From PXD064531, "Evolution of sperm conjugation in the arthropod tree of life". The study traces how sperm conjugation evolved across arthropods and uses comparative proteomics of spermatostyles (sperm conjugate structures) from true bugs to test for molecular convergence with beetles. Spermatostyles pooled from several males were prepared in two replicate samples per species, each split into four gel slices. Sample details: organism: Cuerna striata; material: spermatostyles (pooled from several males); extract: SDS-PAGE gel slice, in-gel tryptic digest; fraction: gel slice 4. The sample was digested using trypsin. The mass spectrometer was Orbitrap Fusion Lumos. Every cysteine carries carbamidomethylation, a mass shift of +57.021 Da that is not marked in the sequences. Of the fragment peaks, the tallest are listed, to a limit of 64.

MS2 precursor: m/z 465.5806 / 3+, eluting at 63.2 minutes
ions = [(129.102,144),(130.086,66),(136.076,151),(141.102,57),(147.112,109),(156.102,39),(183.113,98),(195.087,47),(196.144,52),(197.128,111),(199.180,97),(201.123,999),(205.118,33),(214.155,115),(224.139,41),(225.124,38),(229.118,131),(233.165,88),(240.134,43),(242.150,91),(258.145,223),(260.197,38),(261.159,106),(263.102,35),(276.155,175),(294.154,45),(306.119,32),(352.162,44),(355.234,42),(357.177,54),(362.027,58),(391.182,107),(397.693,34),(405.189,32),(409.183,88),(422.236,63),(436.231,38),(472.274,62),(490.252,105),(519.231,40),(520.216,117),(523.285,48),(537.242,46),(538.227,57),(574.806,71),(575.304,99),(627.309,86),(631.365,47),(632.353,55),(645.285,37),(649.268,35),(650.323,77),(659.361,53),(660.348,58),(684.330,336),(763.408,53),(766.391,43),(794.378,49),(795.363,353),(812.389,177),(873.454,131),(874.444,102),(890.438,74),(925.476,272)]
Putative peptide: DLQLLQGHVDEK [0.99]
Mods: none | Formula: C60H99N17O21 | Theoretical neutral mass: 1393.7201 Da | Intensity explained: 64% | Cleavages seen: 10 of 11 | Protein: Enoyl reductase (ER) domain-containing protein (g.21253, A0A1B6H1I6)
Peaks accounted for:
147.11,y1
276.16,y2
391.18,y3
490.25,y4
627.31,y5
684.33,y6
812.39,y7
925.48,y8
229.12,b2
357.18,b3
129.10,y1-18
130.09,y1-17
258.15,y2-18
794.38,y7-18
795.36,y7-17
397.69,y7-18^2
574.81,y10-18^2
575.30,y10-17^2
201.12,a2
195.09,GH internal
214.16,LQ-28 internal
242.15,LQ internal
294.15,GHV internal
352.16,HVD internal
355.23,LQL internal
409.18,GHVD internal
436.23,LQGH internal